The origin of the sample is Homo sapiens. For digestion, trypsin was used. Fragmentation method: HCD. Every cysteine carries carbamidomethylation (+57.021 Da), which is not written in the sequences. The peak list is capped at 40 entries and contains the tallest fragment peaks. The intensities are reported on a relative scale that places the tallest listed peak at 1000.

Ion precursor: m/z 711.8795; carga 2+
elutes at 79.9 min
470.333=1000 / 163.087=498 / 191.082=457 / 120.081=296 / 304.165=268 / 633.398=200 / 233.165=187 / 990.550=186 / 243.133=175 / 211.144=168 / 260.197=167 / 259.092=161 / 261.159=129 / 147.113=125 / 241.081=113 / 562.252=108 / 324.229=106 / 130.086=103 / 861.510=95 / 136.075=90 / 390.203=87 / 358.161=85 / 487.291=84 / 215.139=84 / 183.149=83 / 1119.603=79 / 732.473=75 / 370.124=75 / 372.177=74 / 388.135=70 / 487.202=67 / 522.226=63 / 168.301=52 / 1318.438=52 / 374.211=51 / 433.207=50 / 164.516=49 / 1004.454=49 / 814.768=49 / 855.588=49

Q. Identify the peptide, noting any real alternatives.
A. (+43.01)-FLEEEVYPLLK
Certainty: confident, 99%

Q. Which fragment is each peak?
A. 120.081 is imm F | 130.086 is y1-17 | 136.075 is imm Y | 147.113 is y1 | 163.087 is a1 | 183.149 is internal PL-28 | 191.082 is b1 | 211.144 is internal PL | 215.139 is internal LE-28 | 241.081 is internal EE-18 | 243.133 is internal LE | 259.092 is internal EE | 260.197 is y2 | 304.165 is b2 | 324.229 is internal PLL | 358.161 is internal EEV | 370.124 is internal EEE-18 | 372.177 is internal LEE | 374.211 is internal YPL | 388.135 is internal EEE | 433.207 is b3 | 470.333 is y4 | 487.202 is internal EEEV | 487.291 is internal YPLL | 562.252 is b4 | 633.398 is y5 | 732.473 is y6 | 861.510 is y7 | 990.550 is y8 | 1119.603 is y9

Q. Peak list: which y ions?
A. y1, y2, y4, y5, y6, y7, y8 and y9.

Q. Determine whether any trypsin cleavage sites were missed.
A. No missed cleavages.

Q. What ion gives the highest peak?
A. Identity of m/z 470.333: y4 - the last 4 residues (PLLK), charge 1+.

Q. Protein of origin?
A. Adenylosuccinate lyase (ADSL, P30566), residues 460 to 470.